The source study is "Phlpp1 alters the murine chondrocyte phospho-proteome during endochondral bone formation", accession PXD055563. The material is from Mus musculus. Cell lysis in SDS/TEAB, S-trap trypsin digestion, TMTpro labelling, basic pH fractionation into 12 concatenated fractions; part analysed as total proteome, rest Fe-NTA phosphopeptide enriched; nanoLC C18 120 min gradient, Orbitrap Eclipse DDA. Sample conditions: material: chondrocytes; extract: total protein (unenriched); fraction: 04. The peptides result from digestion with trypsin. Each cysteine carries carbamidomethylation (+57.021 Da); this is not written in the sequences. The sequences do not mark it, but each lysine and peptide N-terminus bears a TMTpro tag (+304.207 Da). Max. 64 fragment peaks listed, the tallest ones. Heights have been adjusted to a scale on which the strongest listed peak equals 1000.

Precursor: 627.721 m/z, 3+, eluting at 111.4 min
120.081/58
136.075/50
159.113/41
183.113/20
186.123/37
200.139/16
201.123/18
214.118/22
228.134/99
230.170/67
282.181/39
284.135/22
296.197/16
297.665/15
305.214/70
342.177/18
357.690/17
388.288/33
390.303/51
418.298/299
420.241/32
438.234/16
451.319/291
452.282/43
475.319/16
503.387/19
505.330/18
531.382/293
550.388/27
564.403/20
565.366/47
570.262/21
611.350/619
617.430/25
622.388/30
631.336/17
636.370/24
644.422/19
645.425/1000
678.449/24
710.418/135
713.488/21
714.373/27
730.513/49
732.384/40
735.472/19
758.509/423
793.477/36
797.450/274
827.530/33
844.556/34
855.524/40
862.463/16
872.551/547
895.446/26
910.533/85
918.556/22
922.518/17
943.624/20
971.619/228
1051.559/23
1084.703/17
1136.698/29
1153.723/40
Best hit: LININVLSVCK (confidence 0.99)
Intensity explained: 83% | Backbone bonds with an ion: 10 of 10
Peak assignments: {"int(LS-H2O)": 183.113, "int(NV-CO)": 186.123, "int(IN-CO)": 200.139, "int(LS)": 201.123, "int(NV)": 214.118, "int(IN)": 228.134, "y_2-NH3^2": 297.665, "intact tag": 305.214, "int(NIN)": 342.177, "a_1": 390.303, "b_1": 418.298, "y_1": 451.319, "a_2": 503.387, "b_2": 531.382, "y_2": 611.350, "a_3": 617.430, "b_3": 645.425, "y_3": 710.418, "a_4": 730.513, "b_4": 758.509, "y_4": 797.450, "a_5": 844.556, "b_5-NH3": 855.524, "b_5": 872.551, "y_5": 910.533, "a_6": 943.624, "b_6": 971.619, "b_7": 1084.703, "b_8-H2O": 1153.723}